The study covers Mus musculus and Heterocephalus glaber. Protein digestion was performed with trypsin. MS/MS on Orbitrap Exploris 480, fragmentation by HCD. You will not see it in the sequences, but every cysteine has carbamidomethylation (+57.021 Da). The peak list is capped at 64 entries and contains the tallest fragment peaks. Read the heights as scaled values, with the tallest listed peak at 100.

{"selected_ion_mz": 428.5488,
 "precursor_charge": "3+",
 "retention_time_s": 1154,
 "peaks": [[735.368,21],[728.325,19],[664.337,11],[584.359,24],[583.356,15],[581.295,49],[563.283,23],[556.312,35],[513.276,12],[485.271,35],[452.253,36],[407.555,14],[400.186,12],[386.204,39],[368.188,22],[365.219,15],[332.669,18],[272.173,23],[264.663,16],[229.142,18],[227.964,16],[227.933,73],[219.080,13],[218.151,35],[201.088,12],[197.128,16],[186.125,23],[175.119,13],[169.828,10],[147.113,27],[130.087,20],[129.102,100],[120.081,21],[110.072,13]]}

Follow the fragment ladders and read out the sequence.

Converting the precursor at m/z 428.5488 (3+) to neutral mass gives 1282.625 Da.

y series read C-terminus first; origin at water plus a proton (19.018):
y1 147.113: +128.095 = K
y2 218.151: +71.038 = A
y3 365.219: +147.068 = F
y4 452.253: +87.034 = S
y5 581.295: +129.042 = E
y6 728.325: +147.030 = M(+15.99)
Last y -> MH+ (whole peptide): 555.31 = a gap, not read here

b fragments, read from the N-terminus, starting with one proton (1.007):
b2 186.125: +185.118 = a mass that would fit G + K
b4 386.204: +200.079 = a mass that would fit A + E
b5 485.271: +99.067 = V
b6 556.312: +71.041 = A

So far the sequence reads [gap 185.118][gap 200.079]VAM[Oxidation]ESFAK, with masses in place of the unread parts.

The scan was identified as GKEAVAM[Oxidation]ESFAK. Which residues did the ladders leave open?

GK weighs 185.116, for the gap of 185.118.
EA weighs 200.080, for the gap of 200.079.
Whole peptide: calculated 1282.623 Da, measured 1282.625.

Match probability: 0.99
Fragment matches: 129.102 -> y1-18, 581.295 -> y5, 386.204 -> b4, 452.253 -> y4, 556.312 -> b6, 218.151 -> y2, 485.271 -> b5, 147.113 -> y1, 563.283 -> y5-18, 186.125 -> b2, 368.188 -> b4-18, 735.368 -> y7-64, 120.081 -> immonium F, 130.087 -> y1-17, 728.325 -> y6, 365.219 -> y3, 219.080 -> AM[Oxidation] internal, 201.088 -> EA internal, 400.186 -> y7(2+), 664.337 -> y6-64